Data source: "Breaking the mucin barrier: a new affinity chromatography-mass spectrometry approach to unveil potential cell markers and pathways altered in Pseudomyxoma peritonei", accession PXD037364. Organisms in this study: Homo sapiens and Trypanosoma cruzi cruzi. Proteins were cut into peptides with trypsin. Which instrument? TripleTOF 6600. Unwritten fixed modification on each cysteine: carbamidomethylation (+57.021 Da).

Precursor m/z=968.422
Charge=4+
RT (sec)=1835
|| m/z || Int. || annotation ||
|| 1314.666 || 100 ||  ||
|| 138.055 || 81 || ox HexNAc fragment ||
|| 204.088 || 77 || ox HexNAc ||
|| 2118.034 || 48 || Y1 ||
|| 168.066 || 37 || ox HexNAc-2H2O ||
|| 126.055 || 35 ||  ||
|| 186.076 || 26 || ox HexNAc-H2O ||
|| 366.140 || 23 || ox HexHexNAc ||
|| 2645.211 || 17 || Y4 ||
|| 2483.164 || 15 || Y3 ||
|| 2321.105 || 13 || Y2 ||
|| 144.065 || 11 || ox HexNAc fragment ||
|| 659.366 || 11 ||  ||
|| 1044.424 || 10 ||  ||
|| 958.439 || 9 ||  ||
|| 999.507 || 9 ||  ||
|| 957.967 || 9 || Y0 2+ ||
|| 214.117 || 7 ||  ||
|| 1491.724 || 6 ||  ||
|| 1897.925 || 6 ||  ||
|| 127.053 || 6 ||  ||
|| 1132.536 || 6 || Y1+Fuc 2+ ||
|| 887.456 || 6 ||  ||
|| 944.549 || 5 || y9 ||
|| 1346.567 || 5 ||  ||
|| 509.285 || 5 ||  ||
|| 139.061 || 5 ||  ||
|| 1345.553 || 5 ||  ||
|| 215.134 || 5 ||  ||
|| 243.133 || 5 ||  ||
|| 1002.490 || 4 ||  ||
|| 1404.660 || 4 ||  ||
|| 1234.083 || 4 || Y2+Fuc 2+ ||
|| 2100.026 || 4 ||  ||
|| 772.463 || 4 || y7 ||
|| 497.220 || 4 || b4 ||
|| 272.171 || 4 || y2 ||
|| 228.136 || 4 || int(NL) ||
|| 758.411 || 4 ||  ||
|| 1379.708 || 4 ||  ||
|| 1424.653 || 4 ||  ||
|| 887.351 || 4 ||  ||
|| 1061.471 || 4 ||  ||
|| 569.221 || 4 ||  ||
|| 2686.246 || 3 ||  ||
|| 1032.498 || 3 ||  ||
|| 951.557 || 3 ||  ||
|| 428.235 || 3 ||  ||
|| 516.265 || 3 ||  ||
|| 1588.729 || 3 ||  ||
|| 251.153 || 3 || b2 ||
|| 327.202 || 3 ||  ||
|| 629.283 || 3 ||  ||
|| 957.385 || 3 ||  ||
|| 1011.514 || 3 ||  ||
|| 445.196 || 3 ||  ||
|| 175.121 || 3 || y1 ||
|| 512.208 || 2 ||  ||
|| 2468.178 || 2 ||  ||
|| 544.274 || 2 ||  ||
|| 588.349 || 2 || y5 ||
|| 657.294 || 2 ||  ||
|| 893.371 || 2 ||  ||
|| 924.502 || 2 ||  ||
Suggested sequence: IHMDCSNLTALATSKPR plus an N-glycan near 1956 Da; its composition is open
Confidence in the match: 0.90
Runners-up: none close
Precursor neutral mass: 3869.659 Da